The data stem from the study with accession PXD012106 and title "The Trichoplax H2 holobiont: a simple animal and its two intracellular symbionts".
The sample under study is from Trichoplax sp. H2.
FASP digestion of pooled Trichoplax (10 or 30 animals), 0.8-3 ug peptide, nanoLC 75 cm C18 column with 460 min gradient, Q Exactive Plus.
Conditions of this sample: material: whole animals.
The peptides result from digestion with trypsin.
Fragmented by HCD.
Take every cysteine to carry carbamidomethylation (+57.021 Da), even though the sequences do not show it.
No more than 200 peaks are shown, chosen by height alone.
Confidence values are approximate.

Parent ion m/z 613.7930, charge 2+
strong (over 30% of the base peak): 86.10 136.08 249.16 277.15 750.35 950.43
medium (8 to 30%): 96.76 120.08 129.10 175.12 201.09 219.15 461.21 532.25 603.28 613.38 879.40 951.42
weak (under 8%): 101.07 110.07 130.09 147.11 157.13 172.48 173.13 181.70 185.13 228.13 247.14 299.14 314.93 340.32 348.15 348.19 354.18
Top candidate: YLAEFAAGNDR, 99%
Modifications: none | Molecular formula: C54H79N15O18 | Monoisotopic mass: 1225.5728 Da | Cleavages seen: 7 of 10 | Stretches of unproven order: Y1-L2, G8-D10
Matched peaks: imm. L/I 86.10, imm. F 120.08, imm. Y 136.08, int LA-CO 157.13, y1 175.12, int LA 185.13, int AE 201.09, a2 249.16, b2 277.15, int AEF 348.15, b3 348.19, y4 461.21, y5 532.25, y6 603.28, y7 750.35, y8 879.40, y9 950.43